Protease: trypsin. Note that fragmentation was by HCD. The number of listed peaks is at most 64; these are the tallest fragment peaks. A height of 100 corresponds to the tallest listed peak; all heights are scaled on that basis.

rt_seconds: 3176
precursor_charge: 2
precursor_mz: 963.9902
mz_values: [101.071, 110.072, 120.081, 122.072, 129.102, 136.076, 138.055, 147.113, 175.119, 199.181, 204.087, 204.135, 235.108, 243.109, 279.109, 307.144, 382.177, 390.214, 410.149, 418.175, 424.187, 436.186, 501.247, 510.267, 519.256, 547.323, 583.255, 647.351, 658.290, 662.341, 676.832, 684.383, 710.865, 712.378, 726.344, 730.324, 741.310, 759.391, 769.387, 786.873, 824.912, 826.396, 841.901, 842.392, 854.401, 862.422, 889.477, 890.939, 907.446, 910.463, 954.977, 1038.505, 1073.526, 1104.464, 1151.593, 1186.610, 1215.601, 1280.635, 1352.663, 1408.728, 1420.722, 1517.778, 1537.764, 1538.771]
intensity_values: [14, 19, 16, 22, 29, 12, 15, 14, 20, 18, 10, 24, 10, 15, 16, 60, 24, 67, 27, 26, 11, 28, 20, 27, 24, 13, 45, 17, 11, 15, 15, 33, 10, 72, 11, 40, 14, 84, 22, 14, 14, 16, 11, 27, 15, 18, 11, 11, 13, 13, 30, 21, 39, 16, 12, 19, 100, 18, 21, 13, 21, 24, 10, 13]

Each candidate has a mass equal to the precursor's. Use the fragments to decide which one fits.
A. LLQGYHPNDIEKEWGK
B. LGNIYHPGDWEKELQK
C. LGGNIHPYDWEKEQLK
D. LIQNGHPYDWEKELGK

A - LLQGYHPNDIEKEWGK. Totals of matched b and y ions: 20 for A, 3 for B, 3 for C and 8 for D.

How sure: 99%
Peak annotations: 101.071 = imm Q | 110.072 = imm H | 129.102 = y1-H2O | 136.076 = imm Y | 147.113 = y1 | 199.181 = a2 | 204.135 = y2 | 390.214 = y3 | 501.247 = y4-H2O | 519.256 = y4 | 647.351 = y5 | 676.832 = y11^2+ | 684.383 = a6 | 712.378 = b6 | 769.387 = b13^2+ | 786.873 = y13^2+ | 841.901 = y14-H2O^2+ | 842.392 = y14-NH3^2+ | 862.422 = b14^2+ | 889.477 = y7 | 890.939 = b15^2+ | 907.446 = y15^2+ | 954.977 = p-H2O^2+ | 1038.505 = b9 | 1151.593 = b10 | 1215.601 = y10 | 1280.635 = b11 | 1352.663 = y11 | 1408.728 = b12 | 1537.764 = b13 | 1538.771 = b13 isotope